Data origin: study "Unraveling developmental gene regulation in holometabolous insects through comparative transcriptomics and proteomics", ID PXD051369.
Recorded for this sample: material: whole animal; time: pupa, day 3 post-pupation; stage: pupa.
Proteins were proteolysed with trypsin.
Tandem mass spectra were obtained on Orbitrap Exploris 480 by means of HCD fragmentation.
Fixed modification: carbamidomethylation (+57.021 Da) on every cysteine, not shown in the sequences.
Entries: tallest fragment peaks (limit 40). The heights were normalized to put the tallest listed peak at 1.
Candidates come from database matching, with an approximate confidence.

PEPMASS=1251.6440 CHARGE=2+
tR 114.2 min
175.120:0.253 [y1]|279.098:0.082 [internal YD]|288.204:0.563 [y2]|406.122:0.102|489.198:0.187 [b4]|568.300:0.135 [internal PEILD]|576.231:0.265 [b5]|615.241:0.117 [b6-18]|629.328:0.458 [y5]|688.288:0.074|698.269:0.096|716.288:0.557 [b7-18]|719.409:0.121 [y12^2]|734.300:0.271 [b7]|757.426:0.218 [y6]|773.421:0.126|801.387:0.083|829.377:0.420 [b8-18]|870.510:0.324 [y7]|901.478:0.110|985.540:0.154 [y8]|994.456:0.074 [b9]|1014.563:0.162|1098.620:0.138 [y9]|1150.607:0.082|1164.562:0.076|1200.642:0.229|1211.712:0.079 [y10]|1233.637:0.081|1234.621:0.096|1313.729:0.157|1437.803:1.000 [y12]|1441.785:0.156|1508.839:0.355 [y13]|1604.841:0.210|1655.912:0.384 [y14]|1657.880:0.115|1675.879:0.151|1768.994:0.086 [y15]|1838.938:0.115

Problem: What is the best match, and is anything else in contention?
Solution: (-17.03)-QVYDSGTIFAPEILDIKPEDLR (confidence 99%)

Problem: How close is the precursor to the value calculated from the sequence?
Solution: The m/z calculates to 1251.6418, so the error is +1.8 ppm.

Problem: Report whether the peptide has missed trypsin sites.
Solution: It has none.